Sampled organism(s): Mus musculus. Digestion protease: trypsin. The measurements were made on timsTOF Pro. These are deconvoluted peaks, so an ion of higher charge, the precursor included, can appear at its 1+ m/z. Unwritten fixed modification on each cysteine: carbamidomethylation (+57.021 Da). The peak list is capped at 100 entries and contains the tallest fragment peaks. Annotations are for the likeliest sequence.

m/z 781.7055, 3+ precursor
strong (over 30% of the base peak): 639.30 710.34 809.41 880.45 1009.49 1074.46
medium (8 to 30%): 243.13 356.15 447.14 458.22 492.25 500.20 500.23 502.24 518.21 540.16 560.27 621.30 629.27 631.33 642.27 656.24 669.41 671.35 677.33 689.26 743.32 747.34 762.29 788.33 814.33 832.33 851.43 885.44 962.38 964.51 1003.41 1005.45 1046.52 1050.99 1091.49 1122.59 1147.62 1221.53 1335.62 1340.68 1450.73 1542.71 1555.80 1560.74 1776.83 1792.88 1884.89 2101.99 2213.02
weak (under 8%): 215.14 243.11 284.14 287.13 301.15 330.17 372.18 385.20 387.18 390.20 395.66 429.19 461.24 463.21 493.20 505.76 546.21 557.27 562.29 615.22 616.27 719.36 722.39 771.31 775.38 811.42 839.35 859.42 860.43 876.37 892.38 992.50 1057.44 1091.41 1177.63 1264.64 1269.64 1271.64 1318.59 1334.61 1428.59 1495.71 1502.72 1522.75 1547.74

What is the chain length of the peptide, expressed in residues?
The peptide is 21 residues long.

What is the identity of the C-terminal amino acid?
Histidine, H.

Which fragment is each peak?
y5+ = 639.30, y6+ +A = 710.34, y7+ +V = 809.41, y8+ +A = 880.45, y9+ +E = 1009.49, y10+ +L = 1122.59, y11+ +F = 1269.64, y12+ +A = 1340.68, y14+ +SQ = 1555.80, y16++ +DV = 885.44, y17+ +D = 1884.89, y19++ +SE = 1050.99, b2+ +LE = 243.13, b3+ +S = 330.17, b6+ +EDD = 689.26, b7+ +V = 788.33, b9+ +SQ = 1003.41, b10+ +A = 1074.46, b11+ +F = 1221.53, b12+ +L = 1334.61, y4-H2O+ = 492.25, y5-H2O+ = 621.30, y13-H2O+ = 1450.73, y20-NH3+ = 2213.02, b10-NH3+ = 1057.44, a2+ = 215.14, int SQA = 287.13, int FLE = 390.20, int SEDD = 447.14, int AFLE = 461.24

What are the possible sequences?
LESEDDVSQAFLEAVAEEKPH
Confidence: very high, 99%
Competing matches: n/a

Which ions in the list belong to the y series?
y5, y6, y7, y8, y9, y10, y11, y12, y14, y16, y17 and y19.

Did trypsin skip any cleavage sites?
Zero.